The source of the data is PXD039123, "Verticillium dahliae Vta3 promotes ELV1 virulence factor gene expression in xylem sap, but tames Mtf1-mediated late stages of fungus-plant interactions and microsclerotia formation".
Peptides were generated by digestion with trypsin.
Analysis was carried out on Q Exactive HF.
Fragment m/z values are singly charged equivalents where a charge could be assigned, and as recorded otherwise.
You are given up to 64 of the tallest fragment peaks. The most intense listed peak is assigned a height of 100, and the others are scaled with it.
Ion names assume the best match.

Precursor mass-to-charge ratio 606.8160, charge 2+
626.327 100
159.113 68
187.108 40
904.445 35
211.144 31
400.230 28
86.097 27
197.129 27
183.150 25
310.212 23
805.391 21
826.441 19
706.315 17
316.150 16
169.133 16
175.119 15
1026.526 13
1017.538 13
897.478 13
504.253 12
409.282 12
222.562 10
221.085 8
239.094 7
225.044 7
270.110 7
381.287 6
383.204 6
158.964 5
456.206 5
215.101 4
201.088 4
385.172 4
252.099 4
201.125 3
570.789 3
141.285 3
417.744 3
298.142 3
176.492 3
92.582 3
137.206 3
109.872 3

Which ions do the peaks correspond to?
y1 +R	175.119
y3 +PQ	400.230
y5 +PE	626.327
y7 +SI	826.441
y8 +A	897.478
y9 +E	1026.526
b2 +SV	187.108
b3 +E	316.150
y3-NH3	383.204
b3-H2O	298.142
b5-H2O	456.206
a2	159.113
IP-CO internal	183.150
EA internal	201.088
SI internal	201.125
IP internal	211.144
imm L/I	86.097

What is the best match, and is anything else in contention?
SVEASIPEPQR 99%

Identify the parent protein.
Alpha-1,4 glucan phosphorylase (VDGE_08981, A0A444S5B1), residues 98 to 108 (shared; other genes: 1).

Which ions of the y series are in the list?
y1, y3, y5, y7, y8 and y9.